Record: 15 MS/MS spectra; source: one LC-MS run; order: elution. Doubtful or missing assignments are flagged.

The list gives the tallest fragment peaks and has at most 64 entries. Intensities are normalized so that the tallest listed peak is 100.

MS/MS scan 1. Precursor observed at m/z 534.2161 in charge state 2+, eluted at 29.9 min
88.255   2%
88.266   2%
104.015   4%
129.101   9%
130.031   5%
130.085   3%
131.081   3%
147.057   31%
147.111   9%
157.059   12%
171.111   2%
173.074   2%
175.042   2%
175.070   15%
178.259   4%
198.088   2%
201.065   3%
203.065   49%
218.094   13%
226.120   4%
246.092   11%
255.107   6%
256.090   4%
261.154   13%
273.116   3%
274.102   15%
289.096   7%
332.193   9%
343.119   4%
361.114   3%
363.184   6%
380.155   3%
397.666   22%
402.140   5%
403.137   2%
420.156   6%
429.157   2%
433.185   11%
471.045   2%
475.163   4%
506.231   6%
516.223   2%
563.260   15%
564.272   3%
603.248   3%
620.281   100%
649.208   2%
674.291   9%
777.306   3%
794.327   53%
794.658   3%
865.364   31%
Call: SDAC[+71.0371]GGC[+71.0371]ANK - 0.90
Measured neutral mass: 1066.418 Da
Fragment matches:
129.101	y1-18
130.085	y1-17
147.111	y1
175.070	a2
203.065	b2
218.094	int. AC[+71.0371]-28
246.092	int. AC[+71.0371]
256.090	b3-18
261.154	y2
274.102	b3
289.096	int. C[+71.0371]GG
332.193	y3
361.114	int. DAC[+71.0371]
397.666	y7^2+
433.185	y8^2+
506.231	y4
563.260	y5
603.248	y6-17
620.281	y6
777.306	y7-17
794.327	y7
865.364	y8

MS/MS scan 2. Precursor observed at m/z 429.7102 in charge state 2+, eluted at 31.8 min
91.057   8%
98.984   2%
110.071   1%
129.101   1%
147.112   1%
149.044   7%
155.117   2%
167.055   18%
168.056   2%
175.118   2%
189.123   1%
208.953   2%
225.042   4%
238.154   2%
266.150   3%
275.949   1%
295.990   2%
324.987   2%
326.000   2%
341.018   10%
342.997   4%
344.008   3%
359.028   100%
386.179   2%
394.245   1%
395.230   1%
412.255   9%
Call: EASGVMHK - 0.60
Measured neutral mass: 857.406 Da
Fragment matches:
110.071	imm. H
129.101	y1-18
147.112	y1

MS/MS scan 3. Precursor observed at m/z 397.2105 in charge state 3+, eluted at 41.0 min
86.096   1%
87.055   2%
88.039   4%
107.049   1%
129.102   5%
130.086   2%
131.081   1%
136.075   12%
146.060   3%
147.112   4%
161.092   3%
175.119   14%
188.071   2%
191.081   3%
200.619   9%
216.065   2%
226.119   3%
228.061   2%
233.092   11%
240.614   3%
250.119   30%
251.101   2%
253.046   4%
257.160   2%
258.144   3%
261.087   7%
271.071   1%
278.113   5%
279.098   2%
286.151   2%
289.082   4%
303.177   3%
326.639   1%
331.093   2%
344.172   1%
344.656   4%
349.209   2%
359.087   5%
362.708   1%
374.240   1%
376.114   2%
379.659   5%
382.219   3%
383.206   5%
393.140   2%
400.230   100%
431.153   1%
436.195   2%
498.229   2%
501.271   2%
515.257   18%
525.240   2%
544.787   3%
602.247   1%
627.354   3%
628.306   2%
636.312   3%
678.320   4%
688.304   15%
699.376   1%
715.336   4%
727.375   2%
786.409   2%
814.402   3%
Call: TSGDRDAIVQK - 0.90
Calculated monoisotopic mass: 1188.6099 Da; Bonds covered: 4 of 10; Measured neutral mass: 1188.610 Da
Fragment matches:
86.096	imm. L/I
88.039	imm. D
129.102	y1-18
130.086	y1-17
147.112	y1
161.092	a2
250.119	b5-18^2+
257.160	y2-18
258.144	y2-17
374.240	y3
501.271	y9^2+
544.787	y10^2+

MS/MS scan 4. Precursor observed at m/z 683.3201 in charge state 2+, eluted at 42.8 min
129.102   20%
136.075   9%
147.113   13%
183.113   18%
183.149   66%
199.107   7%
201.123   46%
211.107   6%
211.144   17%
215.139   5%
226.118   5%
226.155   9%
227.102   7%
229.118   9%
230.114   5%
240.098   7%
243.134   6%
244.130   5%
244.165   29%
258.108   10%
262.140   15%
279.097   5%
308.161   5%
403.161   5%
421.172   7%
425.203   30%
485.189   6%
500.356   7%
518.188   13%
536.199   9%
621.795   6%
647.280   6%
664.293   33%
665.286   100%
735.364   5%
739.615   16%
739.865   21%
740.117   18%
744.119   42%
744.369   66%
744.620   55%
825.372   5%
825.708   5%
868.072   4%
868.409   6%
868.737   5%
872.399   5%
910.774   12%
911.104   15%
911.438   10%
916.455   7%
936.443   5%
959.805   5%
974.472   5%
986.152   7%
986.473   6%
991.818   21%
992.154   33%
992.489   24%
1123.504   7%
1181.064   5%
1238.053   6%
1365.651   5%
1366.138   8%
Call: IEAASTTQDQC[+71.0371]K - 0.50
Measured neutral mass: 1364.626 Da
Fragment matches:
129.102	y1-18
147.113	y1
215.139	a2
243.134	b2
1123.504	y10

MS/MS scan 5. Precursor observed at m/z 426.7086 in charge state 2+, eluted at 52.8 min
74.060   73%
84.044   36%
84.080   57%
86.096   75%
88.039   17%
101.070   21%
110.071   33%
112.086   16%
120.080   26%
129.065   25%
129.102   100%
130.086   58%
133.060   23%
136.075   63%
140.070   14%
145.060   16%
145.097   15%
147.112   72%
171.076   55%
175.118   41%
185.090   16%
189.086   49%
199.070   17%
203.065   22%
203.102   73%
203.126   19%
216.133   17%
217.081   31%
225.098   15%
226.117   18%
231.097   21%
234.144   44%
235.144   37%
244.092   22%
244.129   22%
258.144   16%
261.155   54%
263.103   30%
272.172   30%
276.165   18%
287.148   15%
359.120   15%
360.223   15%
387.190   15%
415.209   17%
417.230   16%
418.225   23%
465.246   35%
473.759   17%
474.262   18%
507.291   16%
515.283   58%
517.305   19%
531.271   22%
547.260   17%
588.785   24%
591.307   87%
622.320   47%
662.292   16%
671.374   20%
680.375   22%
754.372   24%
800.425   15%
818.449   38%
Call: TEDFVNK - 0.99
Calculated monoisotopic mass: 851.4025 Da; Bonds covered: 5 of 6; Measured neutral mass: 851.403 Da
Fragment matches:
74.060	a1
84.044	imm. E-18
84.080	imm. K-17
88.039	imm. D
120.080	imm. F
129.102	y1-18
130.086	y1-17
147.112	y1
203.102	a2
231.097	b2
244.129	y2-17
261.155	y2
360.223	y3
507.291	y4
622.320	y5

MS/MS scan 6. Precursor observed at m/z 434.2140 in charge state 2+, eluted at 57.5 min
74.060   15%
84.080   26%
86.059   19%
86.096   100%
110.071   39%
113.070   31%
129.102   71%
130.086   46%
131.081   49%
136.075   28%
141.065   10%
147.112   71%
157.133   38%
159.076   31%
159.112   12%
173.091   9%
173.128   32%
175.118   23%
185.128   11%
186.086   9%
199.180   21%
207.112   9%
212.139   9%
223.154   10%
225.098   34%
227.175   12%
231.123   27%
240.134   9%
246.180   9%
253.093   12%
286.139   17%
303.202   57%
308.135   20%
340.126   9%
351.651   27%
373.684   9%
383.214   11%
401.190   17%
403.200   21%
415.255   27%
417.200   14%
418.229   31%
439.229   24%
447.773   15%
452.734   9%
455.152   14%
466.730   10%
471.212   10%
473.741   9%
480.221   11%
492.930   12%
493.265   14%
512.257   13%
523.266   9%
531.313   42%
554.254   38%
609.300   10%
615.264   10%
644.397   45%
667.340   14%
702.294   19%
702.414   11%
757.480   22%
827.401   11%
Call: EALDTYR - 0.55
Measured neutral mass: 866.413 Da
Fragment matches:
74.060	imm. T
86.096	imm. L/I
136.075	imm. Y
173.091	a2
175.118	y1
439.229	y3
554.254	y4
667.340	y5

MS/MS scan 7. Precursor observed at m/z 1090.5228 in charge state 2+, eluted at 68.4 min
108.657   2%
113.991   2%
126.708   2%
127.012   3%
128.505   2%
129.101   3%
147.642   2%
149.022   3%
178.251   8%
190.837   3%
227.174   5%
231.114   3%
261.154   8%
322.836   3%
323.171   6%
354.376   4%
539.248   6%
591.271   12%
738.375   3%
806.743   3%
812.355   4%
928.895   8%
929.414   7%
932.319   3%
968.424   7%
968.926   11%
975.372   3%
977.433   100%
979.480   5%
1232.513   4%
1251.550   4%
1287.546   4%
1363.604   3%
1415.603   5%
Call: IIPPQTDEGSYSTSISNENK - 0.90
Calculated monoisotopic mass: 2179.0281 Da; Bonds covered: 3 of 19; Measured neutral mass: 2179.031 Da
Fragment matches:
129.101	y1-18
227.174	b2
261.154	y2
323.171	int. PPQ
591.271	y5
968.424	y18-18^2+
968.926	y18-17^2+
977.433	y18^2+

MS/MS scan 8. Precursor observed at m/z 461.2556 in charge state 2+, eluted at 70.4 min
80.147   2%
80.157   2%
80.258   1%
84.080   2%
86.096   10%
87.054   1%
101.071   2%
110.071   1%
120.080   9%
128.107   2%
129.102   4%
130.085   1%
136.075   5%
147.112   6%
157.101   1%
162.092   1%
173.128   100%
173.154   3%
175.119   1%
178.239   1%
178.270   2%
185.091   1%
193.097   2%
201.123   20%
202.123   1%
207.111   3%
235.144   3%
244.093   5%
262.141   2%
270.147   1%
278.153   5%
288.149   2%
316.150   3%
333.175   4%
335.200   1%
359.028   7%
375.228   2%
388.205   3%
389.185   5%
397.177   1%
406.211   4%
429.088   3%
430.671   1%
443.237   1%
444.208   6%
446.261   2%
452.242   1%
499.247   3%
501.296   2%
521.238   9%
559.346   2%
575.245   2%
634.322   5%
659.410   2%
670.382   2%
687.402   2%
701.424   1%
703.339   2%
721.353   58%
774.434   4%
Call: FSQLALDK - 0.90
Calculated monoisotopic mass: 920.4967 Da; Bonds covered: 7 of 7; Measured neutral mass: 920.497 Da
Fragment matches:
84.080	imm. K-17
86.096	imm. L/I
101.071	imm. Q
120.080	imm. F
129.102	y1-18
130.085	y1-17
147.112	y1
207.111	a2
262.141	y2
335.200	y6-18^2+
375.228	y3
446.261	y4
452.242	parent-18^2+
559.346	y5
670.382	y6-17
687.402	y6
774.434	y7

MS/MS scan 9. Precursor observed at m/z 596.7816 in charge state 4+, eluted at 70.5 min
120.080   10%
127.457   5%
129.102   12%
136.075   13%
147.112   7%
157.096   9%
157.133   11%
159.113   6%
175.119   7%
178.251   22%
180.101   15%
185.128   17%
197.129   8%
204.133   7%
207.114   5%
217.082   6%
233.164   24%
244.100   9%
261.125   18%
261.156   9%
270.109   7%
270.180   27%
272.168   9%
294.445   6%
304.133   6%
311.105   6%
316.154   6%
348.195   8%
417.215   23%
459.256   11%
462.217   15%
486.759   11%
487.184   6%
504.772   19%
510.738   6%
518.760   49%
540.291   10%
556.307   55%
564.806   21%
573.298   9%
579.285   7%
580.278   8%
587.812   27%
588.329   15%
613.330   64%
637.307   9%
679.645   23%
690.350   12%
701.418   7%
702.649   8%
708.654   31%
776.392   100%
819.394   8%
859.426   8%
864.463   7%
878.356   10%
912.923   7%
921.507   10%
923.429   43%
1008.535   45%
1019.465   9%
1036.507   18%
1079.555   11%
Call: IFSPDSEKDMLTNSEEGSNKR - 0.90
Calculated monoisotopic mass: 2383.0962 Da; Bonds covered: 8 of 20; Measured neutral mass: 2383.097 Da
Fragment matches:
120.080	imm. F
175.119	y1
233.164	a2
261.156	b2
348.195	b3
510.738	y9^2+
679.645	y18^3+
690.350	y6
708.654	y19^3+
819.394	y7
912.923	y16^2+
1019.465	b9

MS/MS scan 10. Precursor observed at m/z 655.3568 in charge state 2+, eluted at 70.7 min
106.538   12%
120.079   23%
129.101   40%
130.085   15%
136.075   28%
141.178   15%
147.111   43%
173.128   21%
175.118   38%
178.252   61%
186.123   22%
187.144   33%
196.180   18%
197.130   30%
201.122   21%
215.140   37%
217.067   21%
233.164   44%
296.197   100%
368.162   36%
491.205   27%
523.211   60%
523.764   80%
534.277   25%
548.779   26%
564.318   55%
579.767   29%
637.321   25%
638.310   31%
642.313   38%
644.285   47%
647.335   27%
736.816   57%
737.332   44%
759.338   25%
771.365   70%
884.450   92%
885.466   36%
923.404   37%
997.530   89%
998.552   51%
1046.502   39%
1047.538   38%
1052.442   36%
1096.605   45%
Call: no reliable match
Measured neutral mass: 1308.699 Da

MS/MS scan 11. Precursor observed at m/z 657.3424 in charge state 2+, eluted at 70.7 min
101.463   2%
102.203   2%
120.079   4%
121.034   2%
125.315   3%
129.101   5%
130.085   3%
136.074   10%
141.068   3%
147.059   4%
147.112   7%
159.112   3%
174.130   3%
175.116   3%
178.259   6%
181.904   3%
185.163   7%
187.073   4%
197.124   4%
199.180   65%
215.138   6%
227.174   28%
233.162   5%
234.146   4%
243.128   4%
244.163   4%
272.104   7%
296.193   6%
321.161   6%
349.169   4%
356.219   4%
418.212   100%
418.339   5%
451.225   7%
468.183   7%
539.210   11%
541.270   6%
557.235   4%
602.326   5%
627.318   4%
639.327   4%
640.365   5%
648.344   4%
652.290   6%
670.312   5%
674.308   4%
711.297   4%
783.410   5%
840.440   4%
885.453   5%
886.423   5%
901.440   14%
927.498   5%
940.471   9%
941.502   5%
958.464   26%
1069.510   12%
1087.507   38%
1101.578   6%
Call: LIEGPSDAIPC[+71.0371]K - 0.90
Measured neutral mass: 1312.670 Da
Fragment matches:
129.101	y1-18
130.085	y1-17
147.112	y1
199.180	a2
227.174	b2
272.104	int. PC[+71.0371]
321.161	y2
356.219	b3
418.212	y3
451.225	y8^2+
602.326	y5
648.344	parent-18^2+
901.440	y8
958.464	y9
1069.510	y10-18
1087.507	y10

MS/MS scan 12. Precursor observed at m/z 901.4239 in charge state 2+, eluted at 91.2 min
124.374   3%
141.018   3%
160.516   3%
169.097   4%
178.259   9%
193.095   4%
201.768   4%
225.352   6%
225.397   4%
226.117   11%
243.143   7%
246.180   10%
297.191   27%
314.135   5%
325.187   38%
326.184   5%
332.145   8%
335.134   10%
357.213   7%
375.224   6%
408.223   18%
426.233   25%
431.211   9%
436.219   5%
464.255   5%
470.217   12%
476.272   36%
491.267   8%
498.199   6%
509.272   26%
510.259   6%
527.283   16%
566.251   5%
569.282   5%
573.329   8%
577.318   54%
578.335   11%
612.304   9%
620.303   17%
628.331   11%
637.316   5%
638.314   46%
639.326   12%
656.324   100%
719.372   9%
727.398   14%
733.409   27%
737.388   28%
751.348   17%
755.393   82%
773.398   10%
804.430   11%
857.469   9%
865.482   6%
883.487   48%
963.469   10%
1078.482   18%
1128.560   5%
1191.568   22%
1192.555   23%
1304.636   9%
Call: GYNYILDC[+71.0371]TDSPLTR - 0.90
Measured neutral mass: 1800.833 Da
Fragment matches:
193.095	a2
335.134	b3
498.199	b4
573.329	y5
963.469	y8
1078.482	y9
1191.568	y10
1304.636	y11

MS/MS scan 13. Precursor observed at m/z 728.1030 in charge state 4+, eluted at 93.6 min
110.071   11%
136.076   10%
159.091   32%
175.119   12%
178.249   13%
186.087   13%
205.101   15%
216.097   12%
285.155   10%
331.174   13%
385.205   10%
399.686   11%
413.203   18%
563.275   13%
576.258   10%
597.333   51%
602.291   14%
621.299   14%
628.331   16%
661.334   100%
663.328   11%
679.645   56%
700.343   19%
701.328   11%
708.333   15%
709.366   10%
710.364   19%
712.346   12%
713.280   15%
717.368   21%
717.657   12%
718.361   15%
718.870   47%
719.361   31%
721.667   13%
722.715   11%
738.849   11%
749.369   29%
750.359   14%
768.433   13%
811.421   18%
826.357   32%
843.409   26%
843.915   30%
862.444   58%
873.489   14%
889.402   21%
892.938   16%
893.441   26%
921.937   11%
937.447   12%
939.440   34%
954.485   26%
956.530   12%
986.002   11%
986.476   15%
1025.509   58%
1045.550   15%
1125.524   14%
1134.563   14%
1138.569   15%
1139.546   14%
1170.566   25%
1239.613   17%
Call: TMNHNDLIWVHDYHLM[+15.9949]LVPEM[+15.9949]LR - 0.90
Calculated monoisotopic mass: 2908.3823 Da; Bonds covered: 9 of 22; Measured neutral mass: 2908.383 Da
Fragment matches:
110.071	imm. H
136.076	imm. Y
159.091	imm. W
175.119	y1
205.101	a2
331.174	y5^2+
661.334	y5
679.645	b16^3+
713.280	b6
717.368	y11^2+
738.849	b12^2+
750.359	b18^3+
811.421	y13-64^2+
826.357	b7
843.409	y13^2+
843.915	y13^2+ iso1
873.489	y7
892.938	y14^2+
893.441	y14^2+ iso1
939.440	b8
956.530	y8-64
986.002	y15^2+
1125.524	b9

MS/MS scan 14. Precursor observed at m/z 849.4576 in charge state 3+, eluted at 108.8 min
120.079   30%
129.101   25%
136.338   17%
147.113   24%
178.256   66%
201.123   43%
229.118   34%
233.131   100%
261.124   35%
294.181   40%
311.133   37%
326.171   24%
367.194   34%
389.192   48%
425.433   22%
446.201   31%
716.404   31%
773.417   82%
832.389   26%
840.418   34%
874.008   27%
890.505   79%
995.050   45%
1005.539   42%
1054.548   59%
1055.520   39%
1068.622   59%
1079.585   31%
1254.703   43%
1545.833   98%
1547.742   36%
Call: M[+15.9949]LQGILETVPSDLKDPISLWFK - 0.90
Calculated monoisotopic mass: 2545.3502 Da; Bonds covered: 8 of 21; Measured neutral mass: 2545.351 Da
Fragment matches:
120.079	imm. F
129.101	y1-18
147.113	y1
201.123	int. TV
229.118	int. DL
233.131	a2
261.124	b2
294.181	y2
326.171	int. DPI
389.192	b3
446.201	b4
773.417	y13^2+
890.505	y7
1005.539	y8
1079.585	y19^2+
1545.833	y13

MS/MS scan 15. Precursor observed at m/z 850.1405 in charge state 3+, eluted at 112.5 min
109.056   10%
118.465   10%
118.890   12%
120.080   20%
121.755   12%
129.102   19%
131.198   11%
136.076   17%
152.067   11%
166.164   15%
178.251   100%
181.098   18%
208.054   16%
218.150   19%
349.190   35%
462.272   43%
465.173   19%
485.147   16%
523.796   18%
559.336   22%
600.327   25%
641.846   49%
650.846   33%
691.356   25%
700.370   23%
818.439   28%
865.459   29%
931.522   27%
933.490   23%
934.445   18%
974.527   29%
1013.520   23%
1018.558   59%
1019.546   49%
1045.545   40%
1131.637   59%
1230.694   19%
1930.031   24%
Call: KFAINVATEAATTVLSIDQIIMAK - 0.90
Calculated monoisotopic mass: 2547.3982 Da; Bonds covered: 9 of 23; Measured neutral mass: 2547.400 Da
Fragment matches:
120.080	imm. F
129.102	y1-18
218.150	y2
349.190	y3
462.272	y4
600.327	b12-18^2+
650.846	b13-18^2+
818.439	y7
931.522	y8
974.527	b9
1018.558	y9
1131.637	y10
1230.694	y11

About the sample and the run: Recorded for this sample: organism: Saccharomyces cerevisiae. Proteins were cut into peptides with trypsin. MS/MS fragmentation: HCD.